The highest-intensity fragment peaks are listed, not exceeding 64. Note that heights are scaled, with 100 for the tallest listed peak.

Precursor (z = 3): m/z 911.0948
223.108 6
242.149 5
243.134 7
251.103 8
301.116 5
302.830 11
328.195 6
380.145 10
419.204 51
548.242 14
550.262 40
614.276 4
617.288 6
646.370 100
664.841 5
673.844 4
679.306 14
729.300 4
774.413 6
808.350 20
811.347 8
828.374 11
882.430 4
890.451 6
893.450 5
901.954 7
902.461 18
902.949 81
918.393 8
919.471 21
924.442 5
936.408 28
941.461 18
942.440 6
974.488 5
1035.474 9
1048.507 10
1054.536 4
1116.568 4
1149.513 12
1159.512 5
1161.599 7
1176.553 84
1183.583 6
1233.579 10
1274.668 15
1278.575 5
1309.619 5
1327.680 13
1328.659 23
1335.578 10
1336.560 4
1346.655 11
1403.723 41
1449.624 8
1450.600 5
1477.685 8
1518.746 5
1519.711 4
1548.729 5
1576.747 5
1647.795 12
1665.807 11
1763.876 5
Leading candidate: AGLENEDVIIEVNGENVQEEPYDR, 0.99
Chemical formula: C115H179N31O46 | Calculated mass: 2730.2620 Da | Precursor error: +0.2 ppm | Bond coverage: 16 of 23 | Neutral mass: 2730.263 Da
Identified fragments: y4+ (550.262), y7+ (936.408), y6+ (808.350), b9+ (941.461), y5+ (679.306), y9+ (1149.513), b8+ (828.374), y11+ (1335.578), y8+ (1035.474), y12+ (1449.624), y7-H2O+ (918.393), b8-NH3+ (811.347), b11+ (1183.583), b9-NH3+ (924.442), internal NGE (301.116), y10+ (1278.575), b3+ (242.149), b7+ (729.300), b10+ (1054.536), b6+ (614.276)
Looks chimeric with: RFDEILEASDGIMVAR [z=2] - b3+ (419.204), b4+ (548.242), y6+ (646.370), b6+ (774.413), y9+ (919.471), b8+ (974.488), y10+ (1048.507), y11+ (1161.599), b10+ (1176.553), b11+ (1233.579), b12+ (1346.655), y13+ (1403.723), y14+ (1518.746), b15+ (1647.795), y15+ (1665.807)

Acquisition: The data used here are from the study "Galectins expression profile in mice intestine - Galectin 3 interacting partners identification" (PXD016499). The sample was prepared from Mus musculus. The study asks whether glycolipid- and galectin-driven (GL-Lect) endocytosis operates in mouse intestinal enterocytes. Galectins in jejunum enterocyte lysates were enriched with lactose beads and identified by MS. His-tagged galectin-3 bound to jejunum (versus PBS alone) was pulled down with Ni-NTA to identify its binding partners. Jejunum enterocyte lysates (Triton X-100/NP40); lactose-agarose pull-down with on-bead trypsin/LysC digestion, or Gal3-His Ni-NTA pull-down, SDS-PAGE band, in-gel digestion, StageTip desalting; nanoLC-MS/MS on Q Exactive HF-X or Orbitrap Fusion. Experimental condition: strain: C57BL/6; material: jejunum enterocytes. Proteins were subjected to digestion with trypsin. Ions fragmented via HCD.